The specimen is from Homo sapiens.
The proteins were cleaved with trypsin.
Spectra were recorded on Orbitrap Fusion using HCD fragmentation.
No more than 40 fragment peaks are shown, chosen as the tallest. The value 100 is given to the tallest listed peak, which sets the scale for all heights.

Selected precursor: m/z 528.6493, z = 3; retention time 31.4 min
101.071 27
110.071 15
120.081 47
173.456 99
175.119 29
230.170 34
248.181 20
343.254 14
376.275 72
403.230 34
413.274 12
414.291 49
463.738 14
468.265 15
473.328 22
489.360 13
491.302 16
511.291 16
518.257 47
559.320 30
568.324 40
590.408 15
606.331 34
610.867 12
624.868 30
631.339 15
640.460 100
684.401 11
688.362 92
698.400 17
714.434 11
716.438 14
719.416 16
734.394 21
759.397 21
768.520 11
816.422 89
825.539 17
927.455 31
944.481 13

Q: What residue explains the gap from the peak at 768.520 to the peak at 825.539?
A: Gap: 57.019 | Match: glycine (G) | Residue mass: 57.021

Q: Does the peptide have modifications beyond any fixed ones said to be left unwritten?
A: Yes, modified as follows: a TMT 6/10/11-plex tag on the N-terminus.

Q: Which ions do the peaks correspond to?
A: 175.119 y1 +R, 403.230 y3 +VE, 518.257 y4 +D, 631.339 y5 +L, 688.362 y6 +G, 759.397 y7 +A, 816.422 y8 +G, 944.481 y9 +Q, 343.254 b1 +[TMT6plex]-L, 414.291 b2 +A, 640.460 b4 +LL, 768.520 b5 +Q, 825.539 b6 +G, 927.455 y9-NH3, 463.738 y9-H2O²⁺, 101.071 immonium Q, 230.170 tag ion

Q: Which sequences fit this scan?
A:
1) [TMT6plex]-LALLQGAGLDVER (99%)

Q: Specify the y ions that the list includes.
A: y1, y3, y4, y5, y6, y7, y8 and y9.

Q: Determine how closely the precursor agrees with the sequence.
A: The error is +1.0 ppm relative to the theoretical m/z of 528.6488.

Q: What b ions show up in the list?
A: b1, b2, b4, b5 and b6.